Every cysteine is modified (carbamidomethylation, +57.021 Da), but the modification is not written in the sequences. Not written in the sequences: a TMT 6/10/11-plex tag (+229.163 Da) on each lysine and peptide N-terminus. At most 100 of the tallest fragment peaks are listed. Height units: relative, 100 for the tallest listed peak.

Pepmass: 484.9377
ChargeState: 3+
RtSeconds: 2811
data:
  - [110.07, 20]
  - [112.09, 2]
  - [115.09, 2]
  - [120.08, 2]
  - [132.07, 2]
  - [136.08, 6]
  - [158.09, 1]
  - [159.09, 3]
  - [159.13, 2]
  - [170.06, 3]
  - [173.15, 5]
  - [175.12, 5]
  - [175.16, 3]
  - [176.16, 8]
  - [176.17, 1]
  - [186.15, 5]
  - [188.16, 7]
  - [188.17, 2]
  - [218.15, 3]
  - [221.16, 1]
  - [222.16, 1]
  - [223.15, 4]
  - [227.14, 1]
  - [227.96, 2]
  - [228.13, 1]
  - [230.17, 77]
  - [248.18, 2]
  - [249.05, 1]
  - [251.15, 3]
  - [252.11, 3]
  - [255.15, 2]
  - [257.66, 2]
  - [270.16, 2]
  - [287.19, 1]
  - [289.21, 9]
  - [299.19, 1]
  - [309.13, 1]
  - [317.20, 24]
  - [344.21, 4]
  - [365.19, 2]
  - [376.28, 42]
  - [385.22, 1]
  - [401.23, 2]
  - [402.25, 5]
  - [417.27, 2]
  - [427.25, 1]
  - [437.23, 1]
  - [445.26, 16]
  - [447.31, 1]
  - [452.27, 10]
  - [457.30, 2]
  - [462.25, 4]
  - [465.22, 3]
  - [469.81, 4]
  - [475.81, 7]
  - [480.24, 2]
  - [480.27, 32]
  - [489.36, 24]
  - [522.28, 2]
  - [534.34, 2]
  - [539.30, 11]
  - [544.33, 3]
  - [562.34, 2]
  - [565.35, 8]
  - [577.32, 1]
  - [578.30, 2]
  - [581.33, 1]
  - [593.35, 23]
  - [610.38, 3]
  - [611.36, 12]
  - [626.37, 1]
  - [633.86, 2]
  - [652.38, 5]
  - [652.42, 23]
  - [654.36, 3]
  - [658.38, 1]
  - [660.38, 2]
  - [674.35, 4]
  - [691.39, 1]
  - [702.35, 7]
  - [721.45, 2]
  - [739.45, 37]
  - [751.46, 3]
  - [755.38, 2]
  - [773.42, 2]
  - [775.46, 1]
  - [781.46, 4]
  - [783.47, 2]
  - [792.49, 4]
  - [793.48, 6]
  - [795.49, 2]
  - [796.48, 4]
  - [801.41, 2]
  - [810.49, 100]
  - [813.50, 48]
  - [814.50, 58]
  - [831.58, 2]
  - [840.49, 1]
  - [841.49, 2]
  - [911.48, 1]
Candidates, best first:
- NTPCVLHNLR	90%
Mods: only the fixed ones | Chemical formula: C59[13C]4H106N19[15N]O17S | Monoisotopic mass: 1451.7870 Da | Precursor mass error: +2.9 ppm | Matched intensity: 22% | Bonds covered: 8 of 9 | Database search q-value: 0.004 | Precursor neutral mass: 1451.791 Da | Residues whose order the peaks leave open: N8-L9
Peak assignments: 230.17 (cleaved tag), 110.07 (immonium H), 445.26 (b2), 539.30 (y4), 702.35 (b4), 175.12 (y1), 652.38 (y5), 402.25 (y3), 344.21 (b1), 674.35 (a4), 751.46 (y6), 417.27 (a2), 112.09 (immonium R-17), 270.16 (y4^2+), 773.42 (a5), 522.28 (y4-17), 801.41 (b5), 385.22 (y3-17), 911.48 (y7), 427.25 (b2-18), 158.09 (y1-17)

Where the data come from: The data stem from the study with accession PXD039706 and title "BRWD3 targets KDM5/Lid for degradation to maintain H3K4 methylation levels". Species sampled: Drosophila melanogaster. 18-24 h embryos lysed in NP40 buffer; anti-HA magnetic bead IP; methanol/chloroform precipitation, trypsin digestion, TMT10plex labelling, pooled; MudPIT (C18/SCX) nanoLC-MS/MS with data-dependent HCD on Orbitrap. The sample: material: embryos; time: 18-24 h after egg laying; extract: anti-HA immunoprecipitation; mixed conditions: BRWD3-HA IP and Oregon-R control IP, 3 replicates each. Peptides were produced with trypsin as the protease. Precursors were fragmented using HCD; instrument: Orbitrap Fusion.